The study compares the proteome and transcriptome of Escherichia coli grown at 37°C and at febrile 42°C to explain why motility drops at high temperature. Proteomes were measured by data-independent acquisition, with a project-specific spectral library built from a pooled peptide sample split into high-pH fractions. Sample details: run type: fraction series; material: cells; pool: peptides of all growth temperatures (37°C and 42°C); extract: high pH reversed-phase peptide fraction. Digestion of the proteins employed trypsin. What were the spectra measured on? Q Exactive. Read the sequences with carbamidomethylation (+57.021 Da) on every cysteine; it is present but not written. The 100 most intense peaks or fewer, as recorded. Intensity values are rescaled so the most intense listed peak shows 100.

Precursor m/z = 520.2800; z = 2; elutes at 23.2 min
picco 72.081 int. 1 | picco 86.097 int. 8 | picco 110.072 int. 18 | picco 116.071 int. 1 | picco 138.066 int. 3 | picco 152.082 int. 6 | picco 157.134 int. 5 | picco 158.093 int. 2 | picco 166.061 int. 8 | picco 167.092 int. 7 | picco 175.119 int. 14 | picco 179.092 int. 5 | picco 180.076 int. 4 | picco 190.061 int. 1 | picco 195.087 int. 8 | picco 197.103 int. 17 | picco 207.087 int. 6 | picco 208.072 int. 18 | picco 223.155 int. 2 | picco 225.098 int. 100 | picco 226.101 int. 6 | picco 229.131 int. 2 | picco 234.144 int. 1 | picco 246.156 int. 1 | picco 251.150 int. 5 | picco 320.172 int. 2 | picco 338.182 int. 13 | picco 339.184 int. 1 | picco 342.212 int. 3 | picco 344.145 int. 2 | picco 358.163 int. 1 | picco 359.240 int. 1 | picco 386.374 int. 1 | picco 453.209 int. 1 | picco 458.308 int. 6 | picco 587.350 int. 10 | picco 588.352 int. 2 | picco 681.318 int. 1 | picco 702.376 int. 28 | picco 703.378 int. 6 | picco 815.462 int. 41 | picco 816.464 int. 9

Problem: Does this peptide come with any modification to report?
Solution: No, nothing to report.

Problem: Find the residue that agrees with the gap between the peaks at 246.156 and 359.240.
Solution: The gap equals 113.084 and corresponds to leucine or isoleucine (L/I), which has a residue mass of 113.084.

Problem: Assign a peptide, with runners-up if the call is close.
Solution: SHLDEVIAR 0.99

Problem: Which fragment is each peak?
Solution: y1 +R 175.119 | y2 +A 246.156 | y3 +I 359.240 | y4 +V 458.308 | y5 +E 587.350 | y6 +D 702.376 | y7 +L 815.462 | b2 +SH 225.098 | b3 +L 338.182 | b4 +D 453.209 | b6 +EV 681.318 | y1-NH3 158.093 | y2-NH3 229.131 | y3-NH3 342.212 | b2-H2O 207.087 | b3-H2O 320.172 | a2 197.103 | internal-HL-CO 223.155 | internal-HL 251.150 | internal-DEV 344.145 | internal-LDE 358.163 | imm. V 72.081 | imm. L/I 86.097 | imm. H 110.072 | b2 13C 226.101 | b3 13C 339.184 | y5 13C 588.352 | y6 13C 703.378 | y7 13C 816.464

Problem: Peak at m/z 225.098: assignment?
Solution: The peak at m/z 225.098 comes from b2, that is, the first 2 residues (SH), charge 1+.